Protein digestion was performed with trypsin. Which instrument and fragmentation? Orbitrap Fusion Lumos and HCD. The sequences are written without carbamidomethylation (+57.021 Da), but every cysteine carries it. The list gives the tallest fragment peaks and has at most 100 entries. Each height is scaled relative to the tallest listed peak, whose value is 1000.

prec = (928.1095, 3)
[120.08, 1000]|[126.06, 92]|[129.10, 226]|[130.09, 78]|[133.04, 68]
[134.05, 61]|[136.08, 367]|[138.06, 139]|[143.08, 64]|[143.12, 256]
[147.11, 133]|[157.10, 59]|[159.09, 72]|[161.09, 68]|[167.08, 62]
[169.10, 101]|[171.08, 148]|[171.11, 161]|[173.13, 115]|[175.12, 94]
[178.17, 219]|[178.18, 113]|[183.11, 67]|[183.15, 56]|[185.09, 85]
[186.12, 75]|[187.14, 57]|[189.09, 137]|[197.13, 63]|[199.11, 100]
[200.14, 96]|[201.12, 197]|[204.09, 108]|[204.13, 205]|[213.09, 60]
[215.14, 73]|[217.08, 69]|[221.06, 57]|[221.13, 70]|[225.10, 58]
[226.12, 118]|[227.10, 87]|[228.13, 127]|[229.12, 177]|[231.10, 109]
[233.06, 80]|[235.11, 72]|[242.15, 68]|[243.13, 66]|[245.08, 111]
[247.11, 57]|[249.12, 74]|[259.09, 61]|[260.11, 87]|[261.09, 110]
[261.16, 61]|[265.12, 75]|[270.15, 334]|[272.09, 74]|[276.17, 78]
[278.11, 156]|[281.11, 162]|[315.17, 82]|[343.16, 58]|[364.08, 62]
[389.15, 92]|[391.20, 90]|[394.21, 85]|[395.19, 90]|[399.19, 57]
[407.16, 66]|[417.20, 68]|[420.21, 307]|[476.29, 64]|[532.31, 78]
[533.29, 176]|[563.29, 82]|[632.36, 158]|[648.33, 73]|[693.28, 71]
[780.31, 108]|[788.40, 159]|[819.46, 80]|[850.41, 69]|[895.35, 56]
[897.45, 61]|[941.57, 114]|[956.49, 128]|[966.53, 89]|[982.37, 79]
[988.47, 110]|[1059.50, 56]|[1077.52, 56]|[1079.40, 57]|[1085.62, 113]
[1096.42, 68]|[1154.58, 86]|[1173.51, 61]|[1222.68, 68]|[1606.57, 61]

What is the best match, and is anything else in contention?
STVEYNIFEGMECHGSPLVVISQ(+0.98)GK - 98%

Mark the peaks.
120.08: imm F, 136.08: imm Y, 270.15: b3-H2O, 420.21: y4, 129.10: y1-H2O, 204.13: y2, 533.29: y5, 632.36: y6, 171.08: b2-H2O, 189.09: b2, 147.11: y1, 941.57: y9, 1085.62: y11, 988.47: y18^2, 389.15: internal EYN-H2O, 391.20: internal YNI, 315.17: y3-H2O, 130.09: y1-NH3, 186.12: y2-H2O, 850.41: y16^2, 133.04: imm C(cam), 417.20: b4, 1222.68: y12, 161.09: a2, 407.16: internal EYN, 399.19: b4-H2O

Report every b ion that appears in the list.
b2 and b4.

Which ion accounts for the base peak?
The ion at m/z 120.08 is imm F, corresponding to the immonium ion of phenylalanine.

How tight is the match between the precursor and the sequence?
We calculate m/z 928.1069, so the error is +2.8 ppm.

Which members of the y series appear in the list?
y1, y2, y4, y5, y6, y9, y11, y12, y16 and y18.